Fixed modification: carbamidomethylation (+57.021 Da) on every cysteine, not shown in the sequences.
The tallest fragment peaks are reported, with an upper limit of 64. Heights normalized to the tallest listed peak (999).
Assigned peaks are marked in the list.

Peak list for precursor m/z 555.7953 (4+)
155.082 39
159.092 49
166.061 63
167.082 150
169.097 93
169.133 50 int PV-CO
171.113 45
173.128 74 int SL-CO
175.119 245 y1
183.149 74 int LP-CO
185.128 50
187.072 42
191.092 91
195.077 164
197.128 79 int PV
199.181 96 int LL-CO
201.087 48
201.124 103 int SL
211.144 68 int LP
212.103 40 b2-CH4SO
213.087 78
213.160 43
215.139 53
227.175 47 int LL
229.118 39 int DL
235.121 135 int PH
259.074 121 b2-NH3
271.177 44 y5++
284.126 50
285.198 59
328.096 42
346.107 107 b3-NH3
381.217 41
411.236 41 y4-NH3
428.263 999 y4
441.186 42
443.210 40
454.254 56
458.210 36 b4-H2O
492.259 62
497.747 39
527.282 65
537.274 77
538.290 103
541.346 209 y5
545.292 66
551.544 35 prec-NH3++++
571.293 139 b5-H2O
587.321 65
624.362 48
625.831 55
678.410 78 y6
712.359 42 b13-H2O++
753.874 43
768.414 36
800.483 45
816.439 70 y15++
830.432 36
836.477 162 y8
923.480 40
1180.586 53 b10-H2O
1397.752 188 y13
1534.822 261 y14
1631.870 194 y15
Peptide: QM(+15.99)SLLPHFDLSVGTHLPVGR (strong, 90%)
Molecular formula: C99H158N28O28S; Bond coverage: 8 of 19; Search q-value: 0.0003; Source protein: L-Lysine-8-amino-7-oxononanoate aminotransferase (bioK, A0ABY3ZE00); Residues: 91-110; Species: Streptomyces rimosus

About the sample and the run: Taxon: Streptomyces rimosus subsp. rimosus. Experimental condition: material: cells. The peptides come from proteins digested with trypsin. Data were collected on Q Exactive HF. The software merged each recognised isotope cluster into one peak at charge 1.